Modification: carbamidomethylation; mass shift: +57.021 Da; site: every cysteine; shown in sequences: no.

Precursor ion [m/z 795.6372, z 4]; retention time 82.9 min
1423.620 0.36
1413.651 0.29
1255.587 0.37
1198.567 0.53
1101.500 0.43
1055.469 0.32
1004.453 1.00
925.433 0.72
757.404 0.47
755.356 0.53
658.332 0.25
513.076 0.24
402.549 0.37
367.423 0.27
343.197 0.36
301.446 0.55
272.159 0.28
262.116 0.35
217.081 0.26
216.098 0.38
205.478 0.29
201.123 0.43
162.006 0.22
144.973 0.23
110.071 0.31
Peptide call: LSAAVSEVVSQTSAPTTHSAGPPPDTVQSDDK
Probability correct: 90%
Precursor error: -2.2 ppm
Neutral mass: 3178.520 Da
Identified fragments: [(110.071, "immonium H"), (201.123, "b2"), (216.098, "int(SQ)"), (217.081, "int(SE)"), (272.159, "b3"), (343.197, "b4"), (658.332, "b7"), (757.404, "b8"), (925.433, "y18 2+"), (1004.453, "y9"), (1101.500, "y10"), (1198.567, "y11"), (1255.587, "y12"), (1413.651, "y14")]

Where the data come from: Taxonomy: Sus scrofa domesticus. Proteins were cut into peptides with trypsin. Instrument = Q Exactive HF; fragmentation = HCD.